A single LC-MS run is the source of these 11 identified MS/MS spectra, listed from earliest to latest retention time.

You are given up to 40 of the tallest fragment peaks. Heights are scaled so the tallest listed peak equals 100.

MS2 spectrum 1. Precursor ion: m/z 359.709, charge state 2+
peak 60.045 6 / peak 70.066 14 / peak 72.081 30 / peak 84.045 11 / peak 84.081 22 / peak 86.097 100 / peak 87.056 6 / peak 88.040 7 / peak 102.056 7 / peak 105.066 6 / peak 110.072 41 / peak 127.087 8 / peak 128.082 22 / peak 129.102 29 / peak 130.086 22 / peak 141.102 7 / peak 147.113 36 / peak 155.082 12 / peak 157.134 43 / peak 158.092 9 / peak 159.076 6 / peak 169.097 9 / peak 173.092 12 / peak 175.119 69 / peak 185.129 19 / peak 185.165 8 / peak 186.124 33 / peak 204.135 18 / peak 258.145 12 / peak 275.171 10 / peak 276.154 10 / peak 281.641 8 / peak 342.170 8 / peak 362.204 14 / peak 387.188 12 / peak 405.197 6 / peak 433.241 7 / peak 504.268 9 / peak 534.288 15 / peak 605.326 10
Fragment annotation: imm. S (60.045), imm. K-NH3 (84.081), imm. L/I (86.097), y(1)-H2O (129.102), y(1)-NH3 (130.086), y(1) (147.113), a(2) (157.134), int. AS (159.076), y(4)-NH3(2+) (173.092), b(2) (185.129), y(2)-H2O (186.124), y(2) (204.135), y(3)-NH3 (258.145), y(3) (275.171), y(4) (362.204), y(5) (433.241), y(6) (534.288), y(7) (605.326)
Call: LATASAGK - 0.99
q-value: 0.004 | Measured neutral mass: 717.403 Da | Order taken from the database: none

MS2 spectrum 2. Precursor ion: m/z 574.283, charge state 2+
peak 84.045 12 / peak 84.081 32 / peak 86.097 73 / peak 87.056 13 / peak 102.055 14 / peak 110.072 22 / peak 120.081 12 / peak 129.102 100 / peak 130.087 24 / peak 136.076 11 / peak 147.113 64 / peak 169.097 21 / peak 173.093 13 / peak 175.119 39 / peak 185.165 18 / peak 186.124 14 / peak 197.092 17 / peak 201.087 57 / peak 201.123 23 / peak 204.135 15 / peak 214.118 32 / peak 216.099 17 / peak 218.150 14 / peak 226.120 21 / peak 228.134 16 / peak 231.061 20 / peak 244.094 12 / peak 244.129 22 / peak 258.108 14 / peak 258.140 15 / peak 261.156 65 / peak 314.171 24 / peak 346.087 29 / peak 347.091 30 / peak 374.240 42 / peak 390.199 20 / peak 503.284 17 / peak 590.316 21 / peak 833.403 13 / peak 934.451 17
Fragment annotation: imm. E-H2O (84.045), imm. K-NH3 (84.081), imm. L/I (86.097), imm. N (87.056), imm. E (102.055), y(1)-H2O (129.102), y(1)-NH3 (130.087), y(1) (147.113), a(2) (186.124), b(2)-NH3 (197.092), b(2) (214.118), y(3) (390.199), y(4) (503.284), y(5) (590.316), y(7) (833.403), y(8) (934.451)
Call: VNTNESLNEK - 0.99
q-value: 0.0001 | Measured neutral mass: 1146.551 Da | Order taken from the database: V1-N2, N4-E5, N8-E9

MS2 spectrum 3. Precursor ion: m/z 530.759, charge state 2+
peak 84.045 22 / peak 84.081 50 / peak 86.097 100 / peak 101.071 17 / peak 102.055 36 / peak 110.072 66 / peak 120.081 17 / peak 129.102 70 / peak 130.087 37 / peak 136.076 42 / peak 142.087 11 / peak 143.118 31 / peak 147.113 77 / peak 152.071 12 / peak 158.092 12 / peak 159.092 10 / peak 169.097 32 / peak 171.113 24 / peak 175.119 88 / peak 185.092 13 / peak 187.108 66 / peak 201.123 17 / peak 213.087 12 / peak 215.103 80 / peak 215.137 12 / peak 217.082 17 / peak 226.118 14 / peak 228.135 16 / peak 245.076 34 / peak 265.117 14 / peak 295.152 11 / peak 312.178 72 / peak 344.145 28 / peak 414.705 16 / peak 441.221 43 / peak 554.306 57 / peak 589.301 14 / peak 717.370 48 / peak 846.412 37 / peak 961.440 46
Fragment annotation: imm. E-H2O (84.045), imm. L/I (86.097), imm. E (102.055), imm. H (110.072), imm. Y (136.076), y(1)-NH3 (158.092), y(1) (175.119), a(2) (187.108), b(2) (215.103), int. DE-CO (217.082), int. DE (245.076), y(2)-NH3 (295.152), y(2) (312.178), b(3) (344.145), y(6)-H2O(2+) (414.705), y(3) (441.221), y(4) (554.306), y(5) (717.370), y(6) (846.412), y(7) (961.440)
Call: VDEYIEHR - 0.99
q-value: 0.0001 | Measured neutral mass: 1059.503 Da | Order taken from the database: none

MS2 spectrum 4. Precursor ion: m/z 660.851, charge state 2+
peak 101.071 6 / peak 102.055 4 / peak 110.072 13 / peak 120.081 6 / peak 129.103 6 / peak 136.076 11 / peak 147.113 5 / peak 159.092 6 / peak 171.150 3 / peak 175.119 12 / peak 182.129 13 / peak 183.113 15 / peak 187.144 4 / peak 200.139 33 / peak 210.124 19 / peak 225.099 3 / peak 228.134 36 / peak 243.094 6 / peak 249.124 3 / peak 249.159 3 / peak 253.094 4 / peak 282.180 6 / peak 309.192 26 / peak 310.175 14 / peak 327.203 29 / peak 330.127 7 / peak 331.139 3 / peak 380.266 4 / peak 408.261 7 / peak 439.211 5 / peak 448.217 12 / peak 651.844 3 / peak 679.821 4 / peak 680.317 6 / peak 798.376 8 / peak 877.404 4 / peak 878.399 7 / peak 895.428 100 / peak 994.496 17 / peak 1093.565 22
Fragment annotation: a(1) (101.071), imm. Y (136.076), y(1) (175.119), a(2) (200.139), b(2)-H2O (210.124), b(2) (228.134), b(3)-H2O (309.192), b(3)-NH3 (310.175), b(3) (327.203), b(4)-H2O (408.261), y(8)-H2O(2+) (439.211), y(8)(2+) (448.217), precursor-H2O(2+) (651.844), y(7) (798.376), y(8)-NH3 (878.399), y(8) (895.428), y(9) (994.496), y(10) (1093.565)
Call: QVVVPGTSTYNR - 0.90
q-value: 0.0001 | Measured neutral mass: 1319.687 Da | Order taken from the database: Q1-V2, G6-N11

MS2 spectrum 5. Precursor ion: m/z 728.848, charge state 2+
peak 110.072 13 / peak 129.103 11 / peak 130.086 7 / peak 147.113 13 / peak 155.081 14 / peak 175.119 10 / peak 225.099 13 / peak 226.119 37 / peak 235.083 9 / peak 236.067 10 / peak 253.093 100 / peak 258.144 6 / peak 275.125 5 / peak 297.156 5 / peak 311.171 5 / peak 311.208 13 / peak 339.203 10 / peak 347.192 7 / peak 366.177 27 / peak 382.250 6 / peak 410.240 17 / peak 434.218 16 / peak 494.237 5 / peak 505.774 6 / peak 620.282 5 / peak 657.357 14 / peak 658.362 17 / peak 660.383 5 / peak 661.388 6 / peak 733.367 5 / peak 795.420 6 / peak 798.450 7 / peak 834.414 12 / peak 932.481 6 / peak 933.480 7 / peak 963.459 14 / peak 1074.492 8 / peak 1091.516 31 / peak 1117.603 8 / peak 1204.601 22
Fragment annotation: imm. H (110.072), y(1) (175.119), a(2) (225.099), b(2)-H2O (235.083), b(2) (253.093), b(3) (366.177), y(3) (434.218), b(4) (494.237), y(5) (620.282), y(6) (733.367), y(7) (834.414), y(8) (963.459), y(9)-NH3 (1074.492), y(9) (1091.516), y(10) (1204.601)
Call: DHIQETLADQMR - 0.99
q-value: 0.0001 | Measured neutral mass: 1455.681 Da | Order taken from the database: D1-H2, A8-D9, Q10-M11

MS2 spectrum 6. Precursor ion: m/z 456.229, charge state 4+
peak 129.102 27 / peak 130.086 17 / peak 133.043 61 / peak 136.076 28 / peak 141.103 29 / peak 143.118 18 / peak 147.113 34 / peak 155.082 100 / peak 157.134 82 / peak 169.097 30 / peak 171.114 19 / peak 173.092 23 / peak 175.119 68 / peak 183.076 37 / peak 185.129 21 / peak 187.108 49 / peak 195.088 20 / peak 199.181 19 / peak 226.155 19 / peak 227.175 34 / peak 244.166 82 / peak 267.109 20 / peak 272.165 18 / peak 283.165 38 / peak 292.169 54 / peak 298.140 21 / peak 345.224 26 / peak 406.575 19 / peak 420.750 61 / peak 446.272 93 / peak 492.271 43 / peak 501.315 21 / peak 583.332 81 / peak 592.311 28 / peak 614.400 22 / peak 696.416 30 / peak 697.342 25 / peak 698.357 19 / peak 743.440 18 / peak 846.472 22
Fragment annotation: imm. C(cam) (133.043), a(2) (173.092), y(1) (175.119), b(2)-H2O (183.076), y(5)-H2O(2+) (283.165), y(5)(2+) (292.169), y(3) (345.224), y(11)(3+) (406.575), y(4) (446.272), y(5) (583.332), y(6) (696.416)
Call: EAC(cam)DEHGITLIHTGLR - 0.90
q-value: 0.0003 | Measured neutral mass: 1820.887 Da | Order taken from the database: E1-E5, H6-L10, G14-L15

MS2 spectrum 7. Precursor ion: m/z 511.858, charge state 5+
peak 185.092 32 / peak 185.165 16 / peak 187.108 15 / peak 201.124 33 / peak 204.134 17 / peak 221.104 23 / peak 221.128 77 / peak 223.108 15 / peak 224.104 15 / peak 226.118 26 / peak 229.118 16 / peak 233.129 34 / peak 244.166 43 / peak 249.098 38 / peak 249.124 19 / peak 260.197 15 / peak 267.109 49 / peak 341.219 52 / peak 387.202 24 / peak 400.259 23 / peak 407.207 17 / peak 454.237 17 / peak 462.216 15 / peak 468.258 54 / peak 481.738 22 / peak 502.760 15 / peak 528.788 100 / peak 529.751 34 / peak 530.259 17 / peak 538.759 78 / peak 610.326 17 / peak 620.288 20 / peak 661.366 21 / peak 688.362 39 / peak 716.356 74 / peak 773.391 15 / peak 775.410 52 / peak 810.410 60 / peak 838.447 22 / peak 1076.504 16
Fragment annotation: y(2) (244.166), b(2)-H2O (249.098), b(2) (267.109), y(3) (341.219), y(10)(3+) (407.207), b(8)(2+) (481.738), y(9)(2+) (528.788), b(9)-H2O(2+) (529.751), b(9)(2+) (538.759), y(10)(2+) (610.326), b(10)(2+) (620.288), int. PARPMY (716.356), b(9) (1076.504)
Call: EHPDRDLVNYPYPARPMYPPK - 0.90
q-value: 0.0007 | Measured neutral mass: 2554.254 Da | Order taken from the database: E1-H2, P3-V8, P13-Y18, P20-K21

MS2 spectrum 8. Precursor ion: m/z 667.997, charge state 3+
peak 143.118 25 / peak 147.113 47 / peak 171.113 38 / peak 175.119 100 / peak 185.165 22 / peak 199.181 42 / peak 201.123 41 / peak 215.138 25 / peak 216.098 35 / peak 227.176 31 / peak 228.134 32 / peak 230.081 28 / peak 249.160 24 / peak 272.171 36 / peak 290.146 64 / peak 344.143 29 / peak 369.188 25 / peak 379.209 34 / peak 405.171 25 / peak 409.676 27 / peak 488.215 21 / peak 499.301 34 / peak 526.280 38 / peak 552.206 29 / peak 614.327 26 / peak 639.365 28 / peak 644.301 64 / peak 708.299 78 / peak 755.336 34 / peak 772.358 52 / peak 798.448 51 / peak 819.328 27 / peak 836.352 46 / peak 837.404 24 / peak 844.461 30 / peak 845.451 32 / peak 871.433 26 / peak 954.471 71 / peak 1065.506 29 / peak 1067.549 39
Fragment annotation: int. GL-CO (143.118), int. GL (171.113), y(1) (175.119), int. VQ (228.134), y(2) (290.146), b(3) (379.209), y(3) (405.171), y(7)-H2O(2+) (409.676), b(4) (526.280), y(4) (552.206), b(5) (639.365), y(6)-CH4SO (644.301), y(6) (708.299), y(7)-CH4SO (772.358), y(7)-NH3 (819.328), y(7) (836.352), b(8) (954.471), b(9) (1067.549)
Call: LQHFIEEGLVQGVM(ox)DDR - 0.99
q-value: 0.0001 | Measured neutral mass: 2000.969 Da | Order taken from the database: L1-H3, E6-G8, G12-V13

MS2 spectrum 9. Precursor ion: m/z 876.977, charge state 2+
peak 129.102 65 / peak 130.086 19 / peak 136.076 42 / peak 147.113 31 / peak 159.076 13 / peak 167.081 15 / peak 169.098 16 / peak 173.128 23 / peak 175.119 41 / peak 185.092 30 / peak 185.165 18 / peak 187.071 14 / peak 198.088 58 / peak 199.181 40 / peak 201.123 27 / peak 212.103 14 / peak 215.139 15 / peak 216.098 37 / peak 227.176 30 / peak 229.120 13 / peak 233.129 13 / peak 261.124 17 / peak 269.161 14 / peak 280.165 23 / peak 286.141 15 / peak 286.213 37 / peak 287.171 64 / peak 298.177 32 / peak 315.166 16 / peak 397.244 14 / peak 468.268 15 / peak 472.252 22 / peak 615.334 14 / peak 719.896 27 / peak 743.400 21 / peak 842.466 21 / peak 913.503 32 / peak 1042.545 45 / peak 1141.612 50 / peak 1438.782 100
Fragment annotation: b(2) (159.076), int. PS-H2O (167.081), int. SI-CO (173.128), y(1) (175.119), int. PS (185.092), b(3)-H2O (198.088), int. SI (201.123), b(3) (216.098), int. VE (229.120), int. PSI-H2O (280.165), a(4) (287.171), int. PSI (298.177), b(4) (315.166), int. VPSI (397.244), y(4) (468.268), y(5) (615.334), y(13)(2+) (719.896), y(6) (743.400), y(7) (842.466), y(8) (913.503), y(9) (1042.545), y(10) (1141.612), y(13) (1438.782)
Call: ASGVPSIVEAVQFHGVR - 0.99
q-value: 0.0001 | Measured neutral mass: 1751.939 Da | Order taken from the database: A1-S2, P5-I7, H14-V16

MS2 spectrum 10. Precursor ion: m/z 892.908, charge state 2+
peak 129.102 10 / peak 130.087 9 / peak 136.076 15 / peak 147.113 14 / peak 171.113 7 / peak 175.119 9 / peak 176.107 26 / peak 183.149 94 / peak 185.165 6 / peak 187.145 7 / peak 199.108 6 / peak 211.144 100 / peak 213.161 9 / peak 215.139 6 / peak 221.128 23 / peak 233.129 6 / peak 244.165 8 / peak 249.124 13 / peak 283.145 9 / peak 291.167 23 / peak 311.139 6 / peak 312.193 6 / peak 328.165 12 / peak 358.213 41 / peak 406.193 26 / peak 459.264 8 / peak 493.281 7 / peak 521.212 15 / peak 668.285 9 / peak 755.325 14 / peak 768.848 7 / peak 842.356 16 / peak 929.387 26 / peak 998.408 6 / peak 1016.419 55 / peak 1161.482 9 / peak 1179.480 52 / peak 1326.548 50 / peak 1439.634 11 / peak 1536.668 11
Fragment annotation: y(1)-H2O (129.102), y(1)-NH3 (130.087), imm. Y (136.076), y(1) (147.113), int. TP-CO (171.113), int. PL-CO (183.149), int. TP (199.108), int. PL (211.144), a(2) (221.128), b(2) (249.124), int. FY-CO (283.145), y(3) (291.167), int. FY (311.139), int. TPL (312.193), b(3)-H2O (328.165), int. PLF (358.213), y(4) (406.193), b(4) (459.264), y(6) (668.285), y(7) (755.325), y(14)(2+) (768.848), y(8) (842.356), y(9) (929.387), y(10)-H2O (998.408), y(10) (1016.419), y(11)-H2O (1161.482), y(11) (1179.480), y(12) (1326.548), y(13) (1439.634)
Call: FTPLFYSSSSFDDGSK - 0.99
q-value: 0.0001 | Measured neutral mass: 1783.801 Da | Order taken from the database: F1-T2, F11-D12, G14-S15

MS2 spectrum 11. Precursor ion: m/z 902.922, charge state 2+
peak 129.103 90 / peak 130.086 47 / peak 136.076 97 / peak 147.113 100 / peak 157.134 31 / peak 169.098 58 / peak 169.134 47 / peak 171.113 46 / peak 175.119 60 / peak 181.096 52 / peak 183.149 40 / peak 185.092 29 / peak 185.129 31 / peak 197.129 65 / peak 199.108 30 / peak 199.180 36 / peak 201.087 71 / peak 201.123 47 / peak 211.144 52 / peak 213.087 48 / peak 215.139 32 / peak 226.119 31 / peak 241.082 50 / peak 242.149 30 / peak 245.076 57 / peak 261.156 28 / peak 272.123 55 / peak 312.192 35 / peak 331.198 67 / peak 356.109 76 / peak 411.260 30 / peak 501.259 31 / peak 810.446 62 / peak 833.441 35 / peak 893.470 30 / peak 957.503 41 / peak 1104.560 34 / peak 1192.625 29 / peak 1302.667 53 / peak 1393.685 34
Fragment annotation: y(1)-H2O (129.103), y(1)-NH3 (130.086), imm. Y (136.076), y(1) (147.113), b(2)-H2O (241.082), b(3)-H2O (356.109), y(8) (810.446), y(9) (957.503), y(10) (1104.560), y(12) (1302.667)
Call: EEDEPTFFGSAYSVVK - 0.90
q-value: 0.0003 | Measured neutral mass: 1803.829 Da | Order taken from the database: E1-E4, P5-T6, G9-V15

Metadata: The study's record names Caenorhabditis elegans and Homo sapiens. Peptides were generated by digestion with trypsin. Spectra from Q Exactive HF, fragmentation method HCD.